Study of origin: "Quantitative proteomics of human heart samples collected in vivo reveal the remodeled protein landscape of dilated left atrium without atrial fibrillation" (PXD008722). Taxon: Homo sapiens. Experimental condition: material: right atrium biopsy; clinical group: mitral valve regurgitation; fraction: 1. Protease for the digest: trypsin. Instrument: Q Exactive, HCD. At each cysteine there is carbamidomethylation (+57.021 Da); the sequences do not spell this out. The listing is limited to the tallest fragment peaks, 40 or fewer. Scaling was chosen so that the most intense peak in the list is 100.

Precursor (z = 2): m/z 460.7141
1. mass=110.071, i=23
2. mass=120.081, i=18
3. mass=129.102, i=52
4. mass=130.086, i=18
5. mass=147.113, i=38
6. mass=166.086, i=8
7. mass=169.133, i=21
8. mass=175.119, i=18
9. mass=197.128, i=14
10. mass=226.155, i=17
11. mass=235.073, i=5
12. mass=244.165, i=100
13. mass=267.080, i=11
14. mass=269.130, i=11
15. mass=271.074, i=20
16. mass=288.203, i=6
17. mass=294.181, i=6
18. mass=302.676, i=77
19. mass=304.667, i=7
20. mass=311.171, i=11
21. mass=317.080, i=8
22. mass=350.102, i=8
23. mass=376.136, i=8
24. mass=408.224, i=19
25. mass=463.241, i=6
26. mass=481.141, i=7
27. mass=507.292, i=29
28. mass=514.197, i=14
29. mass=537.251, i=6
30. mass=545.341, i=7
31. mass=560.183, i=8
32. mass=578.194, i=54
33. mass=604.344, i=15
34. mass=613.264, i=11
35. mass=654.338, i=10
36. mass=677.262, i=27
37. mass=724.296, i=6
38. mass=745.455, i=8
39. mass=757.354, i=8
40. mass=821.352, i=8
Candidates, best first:
- VPMM(+15.99)SDPK: 55%
- VPM(+15.99)MSDPK: 45%
Positional isomers that this scan does not fully resolve.
Source protein: Pigment epithelium-derived factor (SERPINF1, P36955) | Protein positions: 241-248 | Protein's organism: Homo sapiens | Observed mass: 919.414 Da
Peak assignments (first sequence):
1. mass=110.071, i=23, ion=none
2. mass=120.081, i=18, ion=none
3. mass=129.102, i=52, ion=y(1)-H2O+
4. mass=130.086, i=18, ion=y(1)-NH3+
5. mass=147.113, i=38, ion=y(1)+
6. mass=166.086, i=8, ion=none
7. mass=169.133, i=21, ion=a(2)+
8. mass=175.119, i=18, ion=none
9. mass=197.128, i=14, ion=b(2)+
10. mass=226.155, i=17, ion=y(2)-H2O+
11. mass=235.073, i=5, ion=none
12. mass=244.165, i=100, ion=y(2)+
13. mass=267.080, i=11, ion=none
14. mass=269.130, i=11, ion=none
15. mass=271.074, i=20, ion=none
16. mass=288.203, i=6, ion=none
17. mass=294.181, i=6, ion=none
18. mass=302.676, i=77, ion=none
19. mass=304.667, i=7, ion=none
20. mass=311.171, i=11, ion=none
21. mass=317.080, i=8, ion=none
22. mass=350.102, i=8, ion=int(M(+15.99)SD)
23. mass=376.136, i=8, ion=int(PMM(+15.99))
24. mass=408.224, i=19, ion=none
25. mass=463.241, i=6, ion=none
26. mass=481.141, i=7, ion=int(MM(+15.99)SD)
27. mass=507.292, i=29, ion=none
28. mass=514.197, i=14, ion=none
29. mass=537.251, i=6, ion=none
30. mass=545.341, i=7, ion=none
31. mass=560.183, i=8, ion=none
32. mass=578.194, i=54, ion=int(PMM(+15.99)SD)
33. mass=604.344, i=15, ion=none
34. mass=613.264, i=11, ion=b(6)-CH4SO+
35. mass=654.338, i=10, ion=none
36. mass=677.262, i=27, ion=b(6)+
37. mass=724.296, i=6, ion=y(6)+
38. mass=745.455, i=8, ion=none
39. mass=757.354, i=8, ion=y(7)-CH4SO+
40. mass=821.352, i=8, ion=y(7)+